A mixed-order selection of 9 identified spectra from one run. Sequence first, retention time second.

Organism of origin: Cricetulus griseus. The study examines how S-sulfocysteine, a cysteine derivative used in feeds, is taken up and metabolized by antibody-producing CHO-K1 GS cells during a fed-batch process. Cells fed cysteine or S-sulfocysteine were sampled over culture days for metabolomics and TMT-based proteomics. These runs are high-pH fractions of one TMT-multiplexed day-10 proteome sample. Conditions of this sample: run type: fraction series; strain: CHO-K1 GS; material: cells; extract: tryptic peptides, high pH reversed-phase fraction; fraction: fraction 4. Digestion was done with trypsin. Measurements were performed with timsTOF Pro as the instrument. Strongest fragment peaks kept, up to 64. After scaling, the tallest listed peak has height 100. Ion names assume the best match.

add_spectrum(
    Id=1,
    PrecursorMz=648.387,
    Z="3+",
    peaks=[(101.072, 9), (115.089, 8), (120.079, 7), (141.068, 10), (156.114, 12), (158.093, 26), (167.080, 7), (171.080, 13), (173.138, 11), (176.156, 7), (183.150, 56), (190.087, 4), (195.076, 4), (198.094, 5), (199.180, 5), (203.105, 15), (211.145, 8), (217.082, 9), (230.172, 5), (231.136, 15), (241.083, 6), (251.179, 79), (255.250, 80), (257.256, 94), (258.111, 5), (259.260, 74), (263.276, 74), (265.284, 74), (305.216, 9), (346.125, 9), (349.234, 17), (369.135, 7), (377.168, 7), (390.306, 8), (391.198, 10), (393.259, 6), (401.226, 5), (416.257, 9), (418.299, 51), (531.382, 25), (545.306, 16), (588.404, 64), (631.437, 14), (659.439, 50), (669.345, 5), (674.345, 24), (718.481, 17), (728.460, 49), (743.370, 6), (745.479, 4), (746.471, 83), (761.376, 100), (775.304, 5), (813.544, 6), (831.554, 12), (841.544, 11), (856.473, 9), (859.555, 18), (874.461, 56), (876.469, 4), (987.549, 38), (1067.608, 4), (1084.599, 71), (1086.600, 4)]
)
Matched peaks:
| m/z | ion |
|---|---|
| 761.376 | y6 |
| 746.471 | b5 |
| 1084.599 | y9 |
| 588.404 | b3 |
| 183.150 | LP-CO internal |
| 874.461 | y7 |
| 418.299 | b1 |
| 659.439 | b4 |
| 728.460 | b5-H2O |
| 987.549 | y8 |
| 158.093 | y1-NH3 |
| 531.382 | b2 |
| 674.345 | y5 |
| 859.555 | b6 |
| 718.481 | a5 |
| 545.306 | y4 |
| 841.544 | b6-H2O |
| 416.257 | y3 |
| 305.216 | whole tag |
| 346.125 | SEE internal |
| 217.082 | SE internal |
| 101.072 | immonium Q |
| 211.145 | LP internal |
| 390.306 | a1 |
| 743.370 | y6-H2O |
| 669.345 | PLLSEE internal |
Proposed peptide: (tmtpro)-LLGASLPLLSEEQLR, 0.99
RT (min): 159.5

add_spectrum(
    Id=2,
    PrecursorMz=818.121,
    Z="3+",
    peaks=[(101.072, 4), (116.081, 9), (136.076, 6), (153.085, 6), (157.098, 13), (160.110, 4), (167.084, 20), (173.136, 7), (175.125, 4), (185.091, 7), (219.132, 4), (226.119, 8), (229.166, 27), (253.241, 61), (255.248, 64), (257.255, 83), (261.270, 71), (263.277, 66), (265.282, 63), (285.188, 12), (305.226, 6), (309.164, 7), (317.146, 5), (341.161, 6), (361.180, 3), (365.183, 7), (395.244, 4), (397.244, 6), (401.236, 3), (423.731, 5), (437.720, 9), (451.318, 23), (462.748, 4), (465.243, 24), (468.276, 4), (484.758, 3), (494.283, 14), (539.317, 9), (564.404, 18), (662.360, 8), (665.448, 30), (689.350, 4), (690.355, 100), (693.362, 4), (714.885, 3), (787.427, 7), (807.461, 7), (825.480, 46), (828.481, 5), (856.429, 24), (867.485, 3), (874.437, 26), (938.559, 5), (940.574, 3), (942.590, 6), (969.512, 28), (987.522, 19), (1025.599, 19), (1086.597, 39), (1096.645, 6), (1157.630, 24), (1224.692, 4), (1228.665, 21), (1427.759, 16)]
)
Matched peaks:
| m/z | ion |
|---|---|
| 690.355 | b3 |
| 825.480 | y4 |
| 1086.597 | b7 |
| 665.448 | y3 |
| 969.512 | b6-H2O |
| 874.437 | b5 |
| 465.243 | b1 |
| 856.429 | b5-H2O |
| 1157.630 | b8 |
| 451.318 | y1 |
| 1228.665 | b9 |
| 987.522 | b6 |
| 1025.599 | y6 |
| 564.404 | y2 |
| 1427.759 | b11 |
| 157.098 | PS-CO internal |
| 539.317 | PSIVAA internal |
| 226.119 | PQ internal |
| 662.360 | a3 |
| 185.091 | PS internal |
| 807.461 | y4-H2O |
| 1096.645 | y7 |
| 397.244 | PSIV internal |
| 938.559 | y5 |
| 1224.692 | y8 |
| 101.072 | immonium Q |
Proposed peptide: (tmtpro)-C(cam)PQPSIVAAQASLC(cam)TIK(tmtpro), 0.99
RT (min): 120.5

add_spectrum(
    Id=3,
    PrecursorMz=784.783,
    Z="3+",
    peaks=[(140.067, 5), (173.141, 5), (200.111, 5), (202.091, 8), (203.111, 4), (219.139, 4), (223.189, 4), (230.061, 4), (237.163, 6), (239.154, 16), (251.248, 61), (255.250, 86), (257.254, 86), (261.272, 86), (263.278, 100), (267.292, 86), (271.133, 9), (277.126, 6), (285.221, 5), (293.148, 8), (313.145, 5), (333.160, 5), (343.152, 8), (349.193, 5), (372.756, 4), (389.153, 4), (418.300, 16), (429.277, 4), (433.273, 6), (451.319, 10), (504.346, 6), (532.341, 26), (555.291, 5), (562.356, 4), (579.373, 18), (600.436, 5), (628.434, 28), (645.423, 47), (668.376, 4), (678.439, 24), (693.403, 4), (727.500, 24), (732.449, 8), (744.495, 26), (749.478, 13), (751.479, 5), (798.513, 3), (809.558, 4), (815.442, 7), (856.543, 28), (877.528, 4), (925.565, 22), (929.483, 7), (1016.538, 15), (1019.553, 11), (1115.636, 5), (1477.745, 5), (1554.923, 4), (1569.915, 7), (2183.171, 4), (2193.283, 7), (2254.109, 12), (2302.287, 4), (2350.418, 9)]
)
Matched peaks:
| m/z | ion |
|---|---|
| 856.543 | b5 |
| 628.434 | b3 |
| 727.500 | b4 |
| 678.439 | y3 |
| 579.373 | y2 |
| 418.300 | b1 |
| 749.478 | y4 |
| 451.319 | y1 |
| 732.449 | y4-NH3 |
| 1115.636 | b7 |
| 600.436 | a3 |
| 562.356 | y2-NH3 |
| 877.528 | y5 |
Proposed peptide: (tmtpro)-LPLVEC(cam)VQMTQAVQK(tmtpro), 0.99
RT (min): 137.7

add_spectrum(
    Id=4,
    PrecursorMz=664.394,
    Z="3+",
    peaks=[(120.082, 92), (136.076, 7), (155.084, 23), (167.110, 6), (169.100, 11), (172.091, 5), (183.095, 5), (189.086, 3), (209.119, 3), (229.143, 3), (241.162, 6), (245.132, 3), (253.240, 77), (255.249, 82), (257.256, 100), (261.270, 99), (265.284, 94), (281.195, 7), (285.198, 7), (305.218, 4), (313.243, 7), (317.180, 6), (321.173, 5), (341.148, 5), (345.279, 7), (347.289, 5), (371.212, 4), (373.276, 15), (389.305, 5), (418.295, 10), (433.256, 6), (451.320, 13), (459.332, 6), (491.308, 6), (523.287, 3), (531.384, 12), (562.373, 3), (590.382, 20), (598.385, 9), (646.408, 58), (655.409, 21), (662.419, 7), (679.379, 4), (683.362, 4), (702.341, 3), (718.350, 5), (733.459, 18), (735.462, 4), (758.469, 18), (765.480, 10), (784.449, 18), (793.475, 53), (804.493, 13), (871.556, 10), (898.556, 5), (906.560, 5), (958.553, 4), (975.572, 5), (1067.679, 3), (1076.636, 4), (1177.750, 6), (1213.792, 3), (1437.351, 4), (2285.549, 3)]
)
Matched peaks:
| m/z | ion |
|---|---|
| 120.082 | immonium F |
| 646.408 | b3 |
| 793.475 | b4 |
| 655.409 | y3 |
| 784.449 | y4 |
| 451.320 | y1 |
| 531.384 | b2 |
| 418.295 | b1 |
| 765.480 | a4 |
| 598.385 | y2 |
| 906.560 | b5 |
| 975.572 | b6-H2O |
| 1076.636 | b7-H2O |
Proposed peptide: (tmtpro)-IIDFLSTLEGFK(tmtpro), 0.99
RT (min): 175.5

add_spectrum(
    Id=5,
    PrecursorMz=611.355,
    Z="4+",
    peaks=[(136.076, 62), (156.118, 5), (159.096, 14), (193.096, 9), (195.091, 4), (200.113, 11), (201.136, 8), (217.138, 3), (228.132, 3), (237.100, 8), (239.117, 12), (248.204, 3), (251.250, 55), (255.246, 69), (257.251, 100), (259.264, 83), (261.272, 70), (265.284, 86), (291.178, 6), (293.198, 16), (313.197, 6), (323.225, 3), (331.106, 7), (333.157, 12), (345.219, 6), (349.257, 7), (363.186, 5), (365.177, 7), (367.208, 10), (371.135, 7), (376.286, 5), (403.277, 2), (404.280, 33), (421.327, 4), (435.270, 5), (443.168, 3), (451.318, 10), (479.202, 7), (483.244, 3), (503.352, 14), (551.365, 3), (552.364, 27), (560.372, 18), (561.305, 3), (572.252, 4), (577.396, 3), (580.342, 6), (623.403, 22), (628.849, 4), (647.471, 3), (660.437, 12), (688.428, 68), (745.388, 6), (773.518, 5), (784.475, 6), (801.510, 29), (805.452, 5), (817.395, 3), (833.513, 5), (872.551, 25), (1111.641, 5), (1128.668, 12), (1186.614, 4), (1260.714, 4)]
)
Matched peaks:
| m/z | ion |
|---|---|
| 688.428 | b4 |
| 136.076 | immonium Y |
| 404.280 | b1 |
| 801.510 | b5 |
| 552.364 | y2 |
| 872.551 | b6 |
| 623.403 | y3 |
| 560.372 | b3 |
| 503.352 | b2 |
| 660.437 | a4 |
| 1128.668 | b8 |
| 451.318 | y1 |
| 784.475 | b5-NH3 |
| 1111.641 | b8-NH3 |
| 833.513 | y5-NH3 |
| 773.518 | a5 |
| 376.286 | a1 |
Proposed peptide: (tmtpro)-VVGQLAQQMIGYNLATK(tmtpro), 0.99
RT (min): 155.3

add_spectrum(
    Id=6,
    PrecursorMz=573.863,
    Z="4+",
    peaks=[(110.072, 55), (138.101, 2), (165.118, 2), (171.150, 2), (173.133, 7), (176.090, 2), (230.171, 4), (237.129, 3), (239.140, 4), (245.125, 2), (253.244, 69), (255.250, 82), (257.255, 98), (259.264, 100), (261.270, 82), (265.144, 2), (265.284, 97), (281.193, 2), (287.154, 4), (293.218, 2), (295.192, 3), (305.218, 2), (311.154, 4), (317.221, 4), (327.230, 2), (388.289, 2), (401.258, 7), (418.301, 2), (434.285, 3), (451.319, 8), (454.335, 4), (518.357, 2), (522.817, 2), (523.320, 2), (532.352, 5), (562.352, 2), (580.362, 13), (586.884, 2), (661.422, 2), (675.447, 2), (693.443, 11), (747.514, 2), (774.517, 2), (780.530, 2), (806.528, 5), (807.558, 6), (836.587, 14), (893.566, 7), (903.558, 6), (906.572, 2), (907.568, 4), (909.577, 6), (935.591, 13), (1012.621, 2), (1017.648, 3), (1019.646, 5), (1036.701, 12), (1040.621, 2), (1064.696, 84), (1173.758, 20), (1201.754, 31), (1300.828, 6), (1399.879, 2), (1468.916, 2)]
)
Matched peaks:
| m/z | ion |
|---|---|
| 1064.696 | b4 |
| 110.072 | immonium H |
| 1201.754 | b5 |
| 1173.758 | a5 |
| 836.587 | b2 |
| 580.362 | y2 |
| 1036.701 | a4 |
| 693.443 | y3 |
| 451.319 | y1 |
| 401.258 | b5+++ |
| 893.566 | y5 |
| 1300.828 | b6 |
| 806.528 | y4 |
| 434.285 | b6+++ |
| 1468.916 | b8-H2O |
| 675.447 | y3-H2O |
| 562.352 | y2-H2O |
| 1399.879 | b7 |
| 661.422 | K(tmtpro)VE internal |
Proposed peptide: (tmtpro)-VK(tmtpro)VEHVVSILEK(tmtpro), 0.99
RT (min): 114.3

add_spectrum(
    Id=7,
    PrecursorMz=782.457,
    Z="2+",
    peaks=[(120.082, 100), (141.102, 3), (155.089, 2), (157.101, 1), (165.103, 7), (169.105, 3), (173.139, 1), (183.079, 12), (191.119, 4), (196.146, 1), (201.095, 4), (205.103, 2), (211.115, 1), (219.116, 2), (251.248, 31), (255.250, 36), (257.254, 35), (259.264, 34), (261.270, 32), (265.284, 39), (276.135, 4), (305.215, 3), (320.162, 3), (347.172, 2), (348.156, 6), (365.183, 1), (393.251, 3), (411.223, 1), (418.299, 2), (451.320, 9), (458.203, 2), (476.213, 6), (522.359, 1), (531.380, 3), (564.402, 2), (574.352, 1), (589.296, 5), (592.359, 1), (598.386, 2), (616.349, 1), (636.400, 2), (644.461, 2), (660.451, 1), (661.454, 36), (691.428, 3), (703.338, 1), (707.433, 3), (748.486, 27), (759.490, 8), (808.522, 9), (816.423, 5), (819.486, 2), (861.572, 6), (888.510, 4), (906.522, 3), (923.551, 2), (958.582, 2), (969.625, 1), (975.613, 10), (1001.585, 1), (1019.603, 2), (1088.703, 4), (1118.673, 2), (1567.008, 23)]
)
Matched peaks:
| m/z | ion |
|---|---|
| 120.082 | immonium F |
| 661.454 | y3 |
| 748.486 | y4 |
| 975.613 | y6 |
| 451.320 | y1 |
| 476.213 | b4 |
| 348.156 | b3 |
| 861.572 | y5 |
| 816.423 | b7 |
| 589.296 | b5 |
| 276.135 | FQ internal |
| 1088.703 | y7 |
| 320.162 | a3 |
| 305.215 | whole tag |
| 958.582 | y6-NH3 |
| 564.402 | y2 |
| 347.172 | AFQ internal |
| 458.203 | b4-H2O |
| 703.338 | b6 |
Proposed peptide: (ac)-SAFQINLSPLK(tmtpro), 0.99
RT (min): 155.2

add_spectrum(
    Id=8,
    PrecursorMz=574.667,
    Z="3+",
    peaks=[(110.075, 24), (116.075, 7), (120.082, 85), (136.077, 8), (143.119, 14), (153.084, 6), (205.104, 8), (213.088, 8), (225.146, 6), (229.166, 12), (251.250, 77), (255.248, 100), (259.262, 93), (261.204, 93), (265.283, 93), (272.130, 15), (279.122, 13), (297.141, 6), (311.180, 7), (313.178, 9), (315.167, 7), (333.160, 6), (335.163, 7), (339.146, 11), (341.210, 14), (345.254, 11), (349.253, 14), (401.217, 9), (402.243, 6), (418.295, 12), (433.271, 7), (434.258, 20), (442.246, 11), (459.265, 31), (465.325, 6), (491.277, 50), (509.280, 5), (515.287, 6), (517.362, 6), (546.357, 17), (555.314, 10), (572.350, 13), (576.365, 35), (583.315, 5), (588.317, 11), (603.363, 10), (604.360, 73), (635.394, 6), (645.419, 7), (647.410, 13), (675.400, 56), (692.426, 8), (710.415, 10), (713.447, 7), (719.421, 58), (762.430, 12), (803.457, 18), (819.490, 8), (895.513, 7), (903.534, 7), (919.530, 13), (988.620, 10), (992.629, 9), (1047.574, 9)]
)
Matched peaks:
| m/z | ion |
|---|---|
| 120.082 | immonium F |
| 604.360 | b3 |
| 719.421 | y6 |
| 675.400 | b4 |
| 491.277 | b2 |
| 576.365 | a3 |
| 459.265 | y4 |
| 434.258 | b1 |
| 803.457 | b5 |
| 272.130 | y2-NH3 |
| 919.530 | y8 |
| 572.350 | y5 |
| 442.246 | y4-NH3 |
| 555.314 | y5-NH3 |
| 1047.574 | y9 |
| 515.287 | y9-H2O++ |
| 402.243 | y3 |
Proposed peptide: (tmtpro)-EGIAQTVFLGLNR, 0.99
RT (min): 133.2

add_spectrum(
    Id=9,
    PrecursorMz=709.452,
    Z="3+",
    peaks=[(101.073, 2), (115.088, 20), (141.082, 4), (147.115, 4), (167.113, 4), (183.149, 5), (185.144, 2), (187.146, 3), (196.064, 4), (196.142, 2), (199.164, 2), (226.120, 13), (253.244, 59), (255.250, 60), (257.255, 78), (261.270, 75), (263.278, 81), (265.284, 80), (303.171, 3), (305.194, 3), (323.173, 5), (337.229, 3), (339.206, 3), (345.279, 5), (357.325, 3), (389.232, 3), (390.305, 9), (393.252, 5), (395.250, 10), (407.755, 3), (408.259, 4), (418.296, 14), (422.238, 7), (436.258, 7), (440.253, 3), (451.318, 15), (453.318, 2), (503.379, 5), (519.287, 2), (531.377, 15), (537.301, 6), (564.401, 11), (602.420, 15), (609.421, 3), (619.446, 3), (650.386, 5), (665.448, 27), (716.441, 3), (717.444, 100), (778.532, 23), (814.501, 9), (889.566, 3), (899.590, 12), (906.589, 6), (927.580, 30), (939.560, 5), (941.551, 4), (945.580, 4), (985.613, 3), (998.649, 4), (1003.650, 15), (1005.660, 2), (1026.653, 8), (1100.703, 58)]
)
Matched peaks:
| m/z | ion |
|---|---|
| 717.444 | b4 |
| 1100.703 | y7 |
| 927.580 | b6 |
| 665.448 | y3 |
| 778.532 | y4 |
| 451.318 | y1 |
| 531.377 | b2 |
| 1003.650 | y6 |
| 602.420 | b3 |
| 418.296 | b1 |
| 899.590 | a6 |
| 564.401 | y2 |
| 814.501 | b5 |
| 390.305 | a1 |
| 1026.653 | b7 |
| 422.238 | VPPQ internal |
| 906.589 | y5 |
| 537.301 | PPQLT internal |
| 503.379 | a2 |
| 323.173 | PPQ internal |
| 650.386 | PPQLTI internal |
| 998.649 | a7 |
| 889.566 | y5-NH3 |
Proposed peptide: (tmtpro)-LLADPLVPPQLTIK(tmtpro), 0.99
RT (min): 164.8